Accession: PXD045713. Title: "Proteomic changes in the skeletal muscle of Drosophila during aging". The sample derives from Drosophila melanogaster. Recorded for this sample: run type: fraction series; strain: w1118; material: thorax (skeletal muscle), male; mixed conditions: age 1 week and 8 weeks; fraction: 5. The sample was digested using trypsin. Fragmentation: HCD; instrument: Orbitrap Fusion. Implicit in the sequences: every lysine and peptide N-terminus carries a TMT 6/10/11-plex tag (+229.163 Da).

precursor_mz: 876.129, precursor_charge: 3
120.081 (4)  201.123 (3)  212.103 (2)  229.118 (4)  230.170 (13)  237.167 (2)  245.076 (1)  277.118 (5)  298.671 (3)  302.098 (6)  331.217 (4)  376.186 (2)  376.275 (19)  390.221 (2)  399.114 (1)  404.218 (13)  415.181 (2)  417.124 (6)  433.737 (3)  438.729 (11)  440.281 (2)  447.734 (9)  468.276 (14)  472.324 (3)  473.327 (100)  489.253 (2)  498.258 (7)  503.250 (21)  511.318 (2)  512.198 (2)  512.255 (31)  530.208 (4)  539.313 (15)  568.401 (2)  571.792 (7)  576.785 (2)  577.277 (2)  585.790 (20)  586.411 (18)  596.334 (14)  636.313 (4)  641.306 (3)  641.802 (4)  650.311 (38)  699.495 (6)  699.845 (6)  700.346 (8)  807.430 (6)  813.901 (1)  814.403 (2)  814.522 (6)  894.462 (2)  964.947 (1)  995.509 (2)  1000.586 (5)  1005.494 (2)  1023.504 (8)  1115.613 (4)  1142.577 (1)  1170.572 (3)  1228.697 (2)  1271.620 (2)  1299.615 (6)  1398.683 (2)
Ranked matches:
1) THAGPNSEFEVLDGEDILPK, near certain, 99%
Modified residues: only the fixed ones | Molecular formula: C111[13C]8H186N26[15N]2O38 | Explained intensity: 93% | Cleavages seen: 17 of 19 | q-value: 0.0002
Labelled peaks:
Imm-F	120.081
internal EV-CO	201.123
internal PN	212.103
internal EV	229.118
tag ion	230.170
y2^2	237.167
internal ED	245.076
internal EF	277.118
b4^2	298.671
internal DGE	302.098
b1	331.217
internal FEV	376.186
y1	376.275
b6^2	404.218
internal LDGE	415.181
internal DGED	417.124
b7-H2O^2	438.729
a2	440.281
b7^2	447.734
b2	468.276
y2	473.327
b8-H2O^2	503.250
a3	511.318
b8^2	512.255
b3	539.313
y3-H2O	568.401
b9-H2O^2	576.785
b9-NH3^2	577.277
b9^2	585.790
y3	586.411
b4	596.334
b10-H2O^2	641.306
b10-NH3^2	641.802
b10^2	650.311
y4	699.495
b11^2	699.845
b11^2 13C	700.346
b6	807.430
b13^2	813.901
b13^2 13C	814.403
y5	814.522
b7	894.462
a8	995.509
y7	1000.586
b8-H2O	1005.494
b8	1023.504
y8	1115.613
a9	1142.577
b9	1170.572
y9	1228.697
a10	1271.620
b10	1299.615
b11	1398.683